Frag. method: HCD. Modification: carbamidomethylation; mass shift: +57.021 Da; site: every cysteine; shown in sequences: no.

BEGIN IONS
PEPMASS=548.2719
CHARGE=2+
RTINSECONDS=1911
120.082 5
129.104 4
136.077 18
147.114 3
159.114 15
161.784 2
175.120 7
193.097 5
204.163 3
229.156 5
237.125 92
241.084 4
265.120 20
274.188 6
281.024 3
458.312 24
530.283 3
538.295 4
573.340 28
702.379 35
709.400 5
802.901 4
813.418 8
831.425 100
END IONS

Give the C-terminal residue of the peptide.
Arginine, written R.

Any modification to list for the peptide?
No reportable modification.

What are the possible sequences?
  TYEEDAIVR [0.99]

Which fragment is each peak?
136.077 [Y immonium]; 175.120 [y(1)]; 237.125 [a(2)]; 265.120 [b(2)]; 274.188 [y(2)]; 458.312 [y(4)]; 573.340 [y(5)]; 702.379 [y(6)]; 813.418 [y(7)-18]; 831.425 [y(7)]